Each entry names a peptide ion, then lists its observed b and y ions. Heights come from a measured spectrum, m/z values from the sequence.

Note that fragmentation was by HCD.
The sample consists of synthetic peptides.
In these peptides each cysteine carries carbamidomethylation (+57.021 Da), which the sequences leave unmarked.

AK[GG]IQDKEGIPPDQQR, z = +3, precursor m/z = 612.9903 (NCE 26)
314.182 3 = b2
322.162 2 = y5(2+)
370.688 100 = y6(2+)
427.266 2 = b3
431.236 2 = y3
464.248 2 = b7(2+)
492.759 7 = b8(2+)
546.263 2 = y4
549.301 16 = b9(2+)
555.325 2 = b4
584.309 2 = y10(2+)
597.828 4 = b10(2+)
641.823 1 = y11(2+)
643.316 17 = y5
670.352 2 = b5
705.852 2 = y12(2+)
740.369 57 = y6
762.394 7 = y13(2+)
798.447 1 = b6
910.474 2 = y8
927.489 1 = b7
984.511 9 = b8
1097.595 31 = b9

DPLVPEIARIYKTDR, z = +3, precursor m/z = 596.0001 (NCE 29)
175.119 4 = y1
213.087 5 = b2
326.171 27 = b3
425.239 7 = b4
568.333 2 = y9(2+)
681.380 100 = y11(2+)
730.915 16 = y12(2+)
787.457 8 = y13(2+)

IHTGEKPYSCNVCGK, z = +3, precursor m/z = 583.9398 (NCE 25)
204.134 2 = y2
251.150 33 = b2
352.198 5 = b3
364.165 2 = y3
463.740 2 = b8(2+)
542.731 6 = y9(2+)
577.276 2 = y5
606.779 4 = y10(2+)
699.811 15 = y12(2+)
737.307 1 = y6
750.334 100 = y13(2+)
773.842 1 = b13(2+)
818.864 4 = y14(2+)
824.339 5 = y7
1084.455 7 = y9

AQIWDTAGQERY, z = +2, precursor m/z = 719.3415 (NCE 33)
200.103 100 = b2
313.187 16 = b3
338.182 6 = y2
467.225 3 = y3
499.266 4 = b4
595.283 4 = y4
614.293 1 = b5
652.305 23 = y5
723.342 19 = y6
824.390 45 = y7
939.417 52 = y8
1125.496 60 = y9
1238.580 22 = y10

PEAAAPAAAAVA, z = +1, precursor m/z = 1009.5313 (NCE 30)
227.103 36 = b2
298.140 75 = b3
369.177 79 = b4
440.214 100 = b5
537.267 35 = b6
570.325 73 = y7
608.304 39 = b7
641.362 9 = y8
679.341 50 = b8
750.378 54 = b9
821.415 50 = b10
920.484 21 = b11

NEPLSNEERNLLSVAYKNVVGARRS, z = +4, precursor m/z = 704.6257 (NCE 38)
106.050 1 = y1
244.093 19 = b2
262.151 2 = y2
341.146 3 = b3
407.567 1 = y11(3+)
429.749 2 = y8(2+)
493.796 5 = y9(2+)
541.262 1 = b5
546.311 2 = y5
575.328 9 = y10(2+)
610.847 15 = y11(2+)
635.038 4 = y17(3+)
645.379 3 = y6
660.381 10 = y12(2+)
678.052 9 = y18(3+)
703.897 28 = y13(2+)
721.066 4 = y19(3+)
759.080 16 = y20(3+)
760.439 12 = y14(2+)
788.091 62 = y21(3+)
816.981 3 = y15(2+)
825.786 31 = y22(3+)
858.137 100 = y23(3+)
874.002 5 = y16(2+)

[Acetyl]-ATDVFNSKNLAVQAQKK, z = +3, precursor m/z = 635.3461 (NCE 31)
147.113 14 = y1
215.103 20 = b2
275.208 17 = y2
301.685 3 = y5(2+)
330.130 53 = b3
351.219 13 = y6(2+)
386.737 5 = y7(2+)
403.266 7 = y3
429.198 37 = b4
443.279 4 = y8(2+)
453.222 1 = b8(2+)
474.303 33 = y4
500.301 3 = y9(2+)
510.243 5 = b9(2+)
564.348 12 = y10(2+)
566.785 11 = b10(2+)
576.266 7 = b5
602.362 43 = y5
607.864 25 = y11(2+)
664.886 38 = y12(2+)
701.430 56 = y6
738.420 100 = y13(2+)
751.386 2 = b14(2+)
772.468 47 = y7
777.341 7 = b7
787.954 40 = y14(2+)
845.468 36 = y15(2+)
879.463 2 = b16(2+)
885.552 12 = y8
895.992 26 = y16(2+)
905.436 3 = b8
999.595 24 = y9
1019.479 18 = b9
1127.690 2 = y10
1132.563 5 = b10
1203.600 4 = b11
1214.722 2 = y11

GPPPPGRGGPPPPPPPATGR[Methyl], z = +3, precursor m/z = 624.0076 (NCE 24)
155.081 26 = b2
252.134 10 = b3
349.187 2 = b4
403.730 2 = y8(2+)
435.733 3 = b10(2+)
452.256 1 = y9(2+)
484.259 7 = b11(2+)
500.782 2 = y10(2+)
532.785 8 = b12(2+)
549.309 2 = y11(2+)
581.312 5 = b13(2+)
612.346 2 = y6
629.838 1 = b14(2+)
709.399 5 = y7
761.418 9 = y16(2+)
773.405 1 = b9
806.452 6 = y8
809.944 55 = y17(2+)
858.471 100 = y18(2+)
870.458 1 = b10
903.505 2 = y9

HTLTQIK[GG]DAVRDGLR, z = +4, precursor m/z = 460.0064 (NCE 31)
175.119 8 = y1
239.114 21 = b2
291.156 2 = b5(2+)
308.680 1 = y5(2+)
345.224 17 = y3
352.198 12 = b3
358.214 4 = y6(2+)
381.879 3 = y9(3+)
393.733 43 = y7(2+)
419.574 10 = y10(3+)
451.246 97 = y8(2+)
453.246 16 = b4
460.251 16 = y4
495.943 2 = y12(3+)
554.969 1 = b14(3+)
567.320 3 = y14(3+)
572.315 100 = y9(2+)
581.304 25 = b5
628.857 50 = y10(2+)
692.886 7 = y11(2+)
694.388 9 = b6
743.410 6 = y12(2+)

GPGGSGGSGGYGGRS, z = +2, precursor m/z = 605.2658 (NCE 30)
155.081 42 = b2
212.103 34 = b3
269.124 39 = b4
356.156 28 = b5
413.178 11 = b6
470.199 7 = b7
471.207 3 = y11(2+)
499.718 6 = y12(2+)
528.229 8 = y13(2+)
557.231 4 = b8
576.755 100 = y14(2+)
653.300 55 = y7
740.332 38 = y8
797.354 48 = y9
854.375 98 = y10
941.407 65 = y11
998.429 38 = y12
1055.450 98 = y13